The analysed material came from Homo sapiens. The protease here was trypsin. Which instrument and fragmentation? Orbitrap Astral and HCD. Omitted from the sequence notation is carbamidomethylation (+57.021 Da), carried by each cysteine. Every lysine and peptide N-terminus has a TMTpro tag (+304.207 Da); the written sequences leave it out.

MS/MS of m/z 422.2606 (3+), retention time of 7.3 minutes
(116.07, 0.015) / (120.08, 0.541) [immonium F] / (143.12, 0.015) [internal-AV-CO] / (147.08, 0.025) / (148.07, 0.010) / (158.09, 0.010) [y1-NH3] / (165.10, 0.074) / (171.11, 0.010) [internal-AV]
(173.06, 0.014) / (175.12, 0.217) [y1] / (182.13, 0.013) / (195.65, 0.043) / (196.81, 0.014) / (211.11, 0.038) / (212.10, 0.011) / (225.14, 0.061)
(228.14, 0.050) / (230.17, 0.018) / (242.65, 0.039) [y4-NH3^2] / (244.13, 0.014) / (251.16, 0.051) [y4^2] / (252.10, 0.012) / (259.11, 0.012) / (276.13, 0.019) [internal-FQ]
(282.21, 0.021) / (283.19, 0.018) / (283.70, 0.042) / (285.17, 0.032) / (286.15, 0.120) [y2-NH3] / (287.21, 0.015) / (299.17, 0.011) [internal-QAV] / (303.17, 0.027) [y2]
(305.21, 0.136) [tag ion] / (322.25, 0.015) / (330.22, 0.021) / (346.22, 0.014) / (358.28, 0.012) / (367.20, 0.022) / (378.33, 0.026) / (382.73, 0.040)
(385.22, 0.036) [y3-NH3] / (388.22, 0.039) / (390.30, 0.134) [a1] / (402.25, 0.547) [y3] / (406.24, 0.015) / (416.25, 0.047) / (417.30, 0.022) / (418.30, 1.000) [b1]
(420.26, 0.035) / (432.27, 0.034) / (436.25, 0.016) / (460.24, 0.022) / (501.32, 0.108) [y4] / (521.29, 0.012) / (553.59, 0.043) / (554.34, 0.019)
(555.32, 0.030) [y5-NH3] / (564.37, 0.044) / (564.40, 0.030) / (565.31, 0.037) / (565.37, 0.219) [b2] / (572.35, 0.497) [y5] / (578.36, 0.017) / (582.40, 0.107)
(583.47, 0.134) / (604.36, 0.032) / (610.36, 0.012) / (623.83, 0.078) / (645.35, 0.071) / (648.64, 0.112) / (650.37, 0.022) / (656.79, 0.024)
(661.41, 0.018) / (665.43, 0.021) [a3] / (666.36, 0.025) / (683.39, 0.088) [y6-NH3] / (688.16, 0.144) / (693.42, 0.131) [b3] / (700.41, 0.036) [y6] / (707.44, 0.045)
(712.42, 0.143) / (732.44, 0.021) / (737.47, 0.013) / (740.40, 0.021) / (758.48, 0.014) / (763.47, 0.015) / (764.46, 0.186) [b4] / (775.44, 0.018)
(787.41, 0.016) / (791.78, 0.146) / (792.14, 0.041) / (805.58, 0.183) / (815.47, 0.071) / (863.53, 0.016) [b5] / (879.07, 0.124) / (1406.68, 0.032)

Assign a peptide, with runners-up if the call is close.
IFQAVVQR
Confidence in the match: 0.99

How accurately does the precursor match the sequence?
The expected m/z is 422.2614, making the error -1.9 ppm.

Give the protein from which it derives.
Long-chain fatty acid transport protein 1 (SLC27A1, Q6PCB7), residues 81 to 88.

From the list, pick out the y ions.
y1, y2, y3, y4, y5 and y6.

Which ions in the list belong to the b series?
b1, b2, b3, b4 and b5.